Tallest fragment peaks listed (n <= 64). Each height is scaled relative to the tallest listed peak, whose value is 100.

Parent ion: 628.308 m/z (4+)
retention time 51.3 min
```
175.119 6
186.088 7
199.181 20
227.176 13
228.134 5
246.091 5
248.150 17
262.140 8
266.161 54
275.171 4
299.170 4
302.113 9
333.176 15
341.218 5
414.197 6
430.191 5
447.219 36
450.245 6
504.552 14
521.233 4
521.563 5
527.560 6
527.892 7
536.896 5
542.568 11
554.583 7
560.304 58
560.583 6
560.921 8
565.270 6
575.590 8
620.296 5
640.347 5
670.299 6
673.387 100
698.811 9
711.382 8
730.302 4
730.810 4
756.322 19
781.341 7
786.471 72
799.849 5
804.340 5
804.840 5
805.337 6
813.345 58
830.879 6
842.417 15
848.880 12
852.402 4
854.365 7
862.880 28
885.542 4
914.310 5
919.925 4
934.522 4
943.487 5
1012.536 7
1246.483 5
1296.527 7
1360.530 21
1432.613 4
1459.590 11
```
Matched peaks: {"y6": 673.387, "y7": 786.471, "b14²⁺": 813.345, "y5": 560.304, "b2": 266.161, "y4": 447.219, "b15²⁺": 862.880, "internal II-CO": 199.181, "b13²⁺": 756.322, "b2-H2O": 248.150, "y3": 333.176, "b13³⁺": 504.552, "internal II": 227.176, "b14³⁺": 542.568, "b12²⁺": 698.811, "y2": 262.140, "b15³⁺": 575.590, "internal NA": 186.088, "b15-NH3²⁺": 854.365, "internal INAD": 414.197, "b14-H2O²⁺+2i": 805.337, "b11²⁺": 670.299, "y4-NH3": 430.191, "b14-H2O²⁺+i": 804.840, "internal IIN": 341.218, "internal IN": 228.134, "b14-H2O²⁺": 804.340, "y8": 885.542, "internal INA": 299.170}
Likeliest peptide: HKPTYTPHMDMGDNVIIINADK
How sure: speculative
Other contenders: HKPTFTPHM(ox)DMGDNVIIINADK, speculative; HKPTFTPHMDM(ox)GDNVIIINADK, speculative
Observed mass: 2509.203 Da

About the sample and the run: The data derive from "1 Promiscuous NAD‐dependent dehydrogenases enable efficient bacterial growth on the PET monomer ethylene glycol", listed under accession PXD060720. Species sampled: Paracoccus denitrificans SD1. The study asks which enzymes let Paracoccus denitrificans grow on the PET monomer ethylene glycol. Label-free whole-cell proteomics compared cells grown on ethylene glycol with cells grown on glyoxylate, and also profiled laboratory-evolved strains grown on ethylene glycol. Recorded for this sample: material: cells. Enzyme used for proteolysis: trypsin. Spectra were acquired by HCD fragmentation; the instrument was Orbitrap Exploris 480.